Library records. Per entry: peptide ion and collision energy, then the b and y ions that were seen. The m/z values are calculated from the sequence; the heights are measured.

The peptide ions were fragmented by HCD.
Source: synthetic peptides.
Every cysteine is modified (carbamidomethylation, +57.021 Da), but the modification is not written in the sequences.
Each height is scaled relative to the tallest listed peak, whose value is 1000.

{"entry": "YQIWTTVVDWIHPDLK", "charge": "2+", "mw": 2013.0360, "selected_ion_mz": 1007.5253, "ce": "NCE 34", "productMz": [260.1969,292.1292,405.2133,472.2766,609.3355,908.4988,1023.5258,1122.5942,1322.7103,1423.7579,1609.8373], "relInt": [93,1000,228,329,150,124,77,296,93,111,135], "ion": ["y2","b2","b3","y4","y5","y7","y8","y9","y11","y12","y13"]}

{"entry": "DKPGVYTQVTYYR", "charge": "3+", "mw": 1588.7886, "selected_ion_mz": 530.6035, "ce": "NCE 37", "productMz": [175.1190,244.1292,251.1264,301.6503,338.1823,381.1951,398.2034,445.2243,497.2718,501.2456,602.2933,660.3351,701.3617,761.3828,829.4203,889.4414,930.4680,1093.5312,1249.6212], "relInt": [231,98,8,19,219,31,20,10,156,365,1000,113,555,51,166,97,77,32,15], "ion": ["y1","b2","y3^2","y4^2","y2","b7^2","b4","b8^2","b5","y3","y4","b6","y5","b7","y6","b8","y7","y8","y10"]}

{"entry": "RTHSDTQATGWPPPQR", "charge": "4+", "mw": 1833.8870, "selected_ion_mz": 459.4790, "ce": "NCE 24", "productMz": [175.1190,249.1452,297.6715,303.1775,395.2150,400.2303,413.6937,414.5268,419.2219,449.2123,497.2831,499.7361,528.2469,594.3358,621.2865,677.3309,789.3764,826.3802,837.4366,897.4173,1055.4865], "relInt": [52,163,1000,46,46,156,225,102,153,306,727,223,583,957,238,49,41,30,20,39,192], "ion": ["y1","y4^2","y5^2","y2","b3","y3","b7^2","b11^3","y7^2","b8^2","y4","b9^2","b10^2","y5","b11^2","y12^2","y14^2","b7","y7","b8","b10"]}

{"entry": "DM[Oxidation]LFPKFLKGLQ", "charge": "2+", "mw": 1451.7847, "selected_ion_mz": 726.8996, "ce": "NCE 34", "productMz": [147.0764,260.1605,263.0696,317.1819,376.1537,445.2769,465.7922,523.2221,539.3264,558.3610,568.8123,595.8684,597.3230,653.8651,669.3861,705.4294,833.5244,895.4382,930.5771,1008.5223,1077.6455,1136.6173,1190.7296,1193.6387,1306.7228], "relInt": [90,45,1000,12,654,127,77,57,66,41,4,22,57,25,18,48,36,18,317,36,67,12,23,9,4], "ion": ["y1","y2","b2","y3","b3","y4","y8^2","b4","y9^2","y5","b9^2","y10^2","b10^2","b11^2","y11^2","y6","y7","b7","y8","b8","y9","b9","y10","b10","b11"]}

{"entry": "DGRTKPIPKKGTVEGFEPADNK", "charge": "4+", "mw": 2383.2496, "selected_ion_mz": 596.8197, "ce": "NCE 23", "productMz": [131.0815,147.1128,261.1557,272.6399,279.6534,337.1612,376.1827,384.7218,410.6954,433.2481,439.2061,447.2198,460.2770,497.2956,503.2912,503.7274,522.2984,539.6141,544.2725,558.2994,561.3431,571.3212,609.6597,614.3354,640.3777,646.6863,670.3654,673.3151,689.9119,708.7076,746.7220,754.4332,768.4363,782.9439,808.9175,820.3835,856.4781,877.4050,920.9995,1006.4476], "relInt": [6,24,152,234,7,17,17,214,23,8,15,29,65,22,223,8,72,30,694,50,7,332,21,1000,9,28,20,108,70,147,14,79,48,54,102,32,77,78,156,20], "ion": ["y2^2","y1","y2","y5^2","b5^2","y6^2","y3","b7^2","y7^2","b8^2","y8^2","y4","b13^3","b9^2","b14^3","y9^2","b15^3","y15^3","y5","b5","b10^2","b16^3","y17^3","b17^3","b12^2","b18^3","b19^3","y6","b13^2","b20^3","b21^3","b14^2","b7","b15^2","y15^2","y7","b16^2","y8","b17^2","y9"]}

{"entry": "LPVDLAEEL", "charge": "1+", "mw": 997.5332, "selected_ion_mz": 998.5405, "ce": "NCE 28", "productMz": [132.1019,211.1441,261.1445,310.2125,390.1871,425.2395,461.2242,538.3235,574.3083,609.3607,689.3352,738.4033,867.4458,885.4564], "relInt": [15,131,28,92,38,1000,30,528,40,577,32,585,648,212], "ion": ["y1","b2","y2","b3","y3","b4","y4","b5","y5","b6","y6","b7","b8","y8"]}

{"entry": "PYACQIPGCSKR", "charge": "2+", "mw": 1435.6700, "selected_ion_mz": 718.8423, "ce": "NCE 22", "productMz": [175.1190,261.1234,332.1605,492.1911,553.2657,588.7842,620.2497,670.3159,704.3508,733.3338,817.4349,945.4935,1105.5242,1176.5613,1262.5657], "relInt": [87,67,77,104,36,230,177,137,1000,574,121,90,92,121,51], "ion": ["y1","b2","b3","b4","y9^2","y10^2","b5","y11^2","y6","b6","y7","y8","y9","y10","b11"]}

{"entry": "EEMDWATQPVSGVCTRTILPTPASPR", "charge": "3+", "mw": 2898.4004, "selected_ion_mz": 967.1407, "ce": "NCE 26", "productMz": [175.1190,259.0925,390.1329,505.1599,691.2392,725.3940,735.3983,762.2763,813.4432,838.4781,856.9592,906.4935,955.0198,991.3826,1019.0491,1069.5730,1105.0916,1198.1312,1255.6447,1321.1649], "relInt": [23,74,23,35,66,57,54,60,38,39,116,22,1000,31,149,408,351,76,58,35], "ion": ["y1","b2","b3","b4","b5","y7","y13^2","b6","y15^2","y8","y16^2","y17^2","y18^2","b8","y19^2","y20^2","y21^2","y22^2","y23^2","y24^2"]}

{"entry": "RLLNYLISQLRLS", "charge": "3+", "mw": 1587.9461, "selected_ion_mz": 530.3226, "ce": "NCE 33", "productMz": [106.0499,219.1339,249.1634,330.6950,375.2350,383.2765,387.2371,408.7505,487.2951,488.3191,497.3195,616.3777,660.3828,660.3877,685.9170,703.4097,773.4669,816.4938,886.5509,929.5778], "relInt": [41,51,23,42,101,26,32,16,16,231,447,195,961,961,60,1000,624,609,85,44], "ion": ["y1","y2","b4^2","b5^2","y3","b3","b6^2","y7^2","b8^2","y4","b4","y5","b5","y11^2","b11^2","y6","b6","y7","b7","y8"]}

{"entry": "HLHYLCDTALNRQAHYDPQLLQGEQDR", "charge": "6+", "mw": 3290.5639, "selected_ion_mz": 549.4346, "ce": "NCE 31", "productMz": [175.1190,194.6082,251.1503,276.1399,290.1459,302.6379,332.6819,366.6672,388.2092,412.6972,418.2045,470.2107,520.7346,547.2471,551.2725,556.2531,557.2692,565.2791,592.3069,604.2686,610.9654,612.7952,664.3566,665.3198,703.6622,731.3521,732.3271,736.0131,778.6993,816.3940,845.4112,847.4150,915.9445,997.4761,1054.9896], "relInt": [355,16,457,259,91,35,105,42,115,59,356,73,33,138,97,38,219,21,38,1000,133,28,49,70,725,31,512,90,370,54,49,70,67,26,85], "ion": ["y1","b3^2","b2","b4^2","y2","y5^2","b5^2","y6^2","b3","b6^2","y3","b7^2","b8^2","y4","b4","b9^2","y14^3","b14^3","y10^2","y5","b15^3","b10^2","b5","b16^3","b17^3","y12^2","y6","b18^3","b19^3","b20^3","y7","b14^2","b15^2","b16^2","b17^2"]}

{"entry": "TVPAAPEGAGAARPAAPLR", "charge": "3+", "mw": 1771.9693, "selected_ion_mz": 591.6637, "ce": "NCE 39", "productMz": [175.1190,201.1234,288.2030,385.2558,456.2929,461.7827,490.2934,525.8120,554.3227,575.3042,618.8440,624.3828,667.3704,694.8677,702.8890,738.4075,786.9339], "relInt": [242,76,12,26,11,13,38,23,307,9,185,126,1000,18,367,372,370], "ion": ["y1","b2","y2","y3","y4","y9^2","y10^2","y11^2","y12^2","b13^2","y13^2","y6","y14^2","b16^2","y15^2","y16^2","y17^2"]}

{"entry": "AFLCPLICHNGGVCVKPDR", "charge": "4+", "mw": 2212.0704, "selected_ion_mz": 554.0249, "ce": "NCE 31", "productMz": [175.1190,219.1128,258.1505,307.6847,332.1969,387.1987,387.7000,413.5401,437.2342,465.7449,466.8837,492.2275,494.2556,504.5784,515.2936,542.2731,551.2771,574.6240,614.3621,619.8066,627.9675,665.6622,699.8219,756.3640,774.3927,812.9059,861.4323,873.4611,930.4825,941.4477,987.5040,1101.5470,1238.6058,1398.6365], "relInt": [201,551,19,8,127,315,102,14,29,8,57,22,51,99,146,110,106,1000,103,217,334,6,381,287,192,117,537,24,26,19,76,69,26,16], "ion": ["y1","b2","y4^2","y5^2","b3","y3","y6^2","y11^3","y7^2","y8^2","y12^3","b4","y9^2","y13^3","y4","y14^3","y10^2","y15^3","y5","y11^2","y16^3","y17^3","y12^2","y13^2","y6","y14^2","y15^2","y7","y8","y16^2","y9","y10","y11","y12"]}